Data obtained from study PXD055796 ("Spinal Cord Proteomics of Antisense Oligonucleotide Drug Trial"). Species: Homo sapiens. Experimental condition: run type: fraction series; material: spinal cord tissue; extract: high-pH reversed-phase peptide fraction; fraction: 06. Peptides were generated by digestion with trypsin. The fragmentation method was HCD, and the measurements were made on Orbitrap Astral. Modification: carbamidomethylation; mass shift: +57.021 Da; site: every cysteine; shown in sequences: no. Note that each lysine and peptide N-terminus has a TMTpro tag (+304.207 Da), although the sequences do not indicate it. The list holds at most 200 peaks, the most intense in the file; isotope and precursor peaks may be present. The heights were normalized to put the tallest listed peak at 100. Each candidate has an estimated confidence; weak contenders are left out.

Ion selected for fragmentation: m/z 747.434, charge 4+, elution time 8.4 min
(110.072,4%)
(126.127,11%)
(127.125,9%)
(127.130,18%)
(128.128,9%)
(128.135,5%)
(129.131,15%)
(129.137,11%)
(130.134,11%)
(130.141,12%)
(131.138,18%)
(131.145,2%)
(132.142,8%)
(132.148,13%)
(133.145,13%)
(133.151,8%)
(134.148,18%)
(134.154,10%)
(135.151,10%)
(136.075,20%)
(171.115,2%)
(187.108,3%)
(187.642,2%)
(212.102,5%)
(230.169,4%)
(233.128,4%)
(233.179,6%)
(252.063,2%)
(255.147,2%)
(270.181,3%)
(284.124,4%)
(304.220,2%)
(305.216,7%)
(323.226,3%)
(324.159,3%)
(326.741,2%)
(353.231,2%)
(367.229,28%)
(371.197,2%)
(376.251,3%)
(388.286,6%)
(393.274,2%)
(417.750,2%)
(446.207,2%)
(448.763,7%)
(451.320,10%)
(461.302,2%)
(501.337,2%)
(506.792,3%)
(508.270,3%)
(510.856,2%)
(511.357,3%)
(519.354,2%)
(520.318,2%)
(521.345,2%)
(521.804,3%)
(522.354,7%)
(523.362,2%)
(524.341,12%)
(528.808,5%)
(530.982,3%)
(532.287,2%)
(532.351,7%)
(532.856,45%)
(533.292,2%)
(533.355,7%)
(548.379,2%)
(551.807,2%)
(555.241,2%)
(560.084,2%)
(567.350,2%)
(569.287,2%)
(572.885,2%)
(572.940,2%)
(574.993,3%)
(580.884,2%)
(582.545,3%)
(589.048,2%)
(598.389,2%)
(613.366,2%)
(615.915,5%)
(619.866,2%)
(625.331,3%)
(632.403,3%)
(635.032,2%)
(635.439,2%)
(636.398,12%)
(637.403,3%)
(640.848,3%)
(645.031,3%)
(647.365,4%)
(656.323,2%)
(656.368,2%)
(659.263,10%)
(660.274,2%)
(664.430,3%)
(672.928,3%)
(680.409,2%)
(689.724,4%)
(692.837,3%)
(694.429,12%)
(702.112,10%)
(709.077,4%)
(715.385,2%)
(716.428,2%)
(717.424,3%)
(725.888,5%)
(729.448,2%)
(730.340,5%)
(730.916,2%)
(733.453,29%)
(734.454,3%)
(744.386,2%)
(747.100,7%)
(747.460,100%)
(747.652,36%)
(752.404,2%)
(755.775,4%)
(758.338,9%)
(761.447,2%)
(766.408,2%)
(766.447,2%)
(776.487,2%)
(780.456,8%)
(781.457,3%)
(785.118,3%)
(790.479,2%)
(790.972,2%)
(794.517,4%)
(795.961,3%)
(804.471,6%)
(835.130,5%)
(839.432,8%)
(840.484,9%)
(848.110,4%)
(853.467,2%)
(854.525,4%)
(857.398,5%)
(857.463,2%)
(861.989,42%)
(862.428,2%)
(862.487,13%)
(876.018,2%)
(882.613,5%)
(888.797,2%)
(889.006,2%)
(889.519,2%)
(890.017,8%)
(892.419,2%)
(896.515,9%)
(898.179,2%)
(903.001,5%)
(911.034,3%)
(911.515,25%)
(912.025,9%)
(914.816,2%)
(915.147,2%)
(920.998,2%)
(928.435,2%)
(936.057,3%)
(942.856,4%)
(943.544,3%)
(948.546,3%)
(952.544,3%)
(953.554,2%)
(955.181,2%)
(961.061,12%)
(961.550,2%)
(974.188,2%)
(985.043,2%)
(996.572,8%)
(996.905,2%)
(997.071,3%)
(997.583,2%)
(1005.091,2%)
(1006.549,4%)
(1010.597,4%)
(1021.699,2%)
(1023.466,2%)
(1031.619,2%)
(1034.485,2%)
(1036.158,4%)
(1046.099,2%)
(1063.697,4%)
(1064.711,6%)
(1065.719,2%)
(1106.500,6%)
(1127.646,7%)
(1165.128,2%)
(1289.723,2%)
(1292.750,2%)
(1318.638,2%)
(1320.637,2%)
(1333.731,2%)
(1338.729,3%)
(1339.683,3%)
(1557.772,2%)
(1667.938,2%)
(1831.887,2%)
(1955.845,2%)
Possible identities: not identified
Precursor neutral mass: 2985.707 Da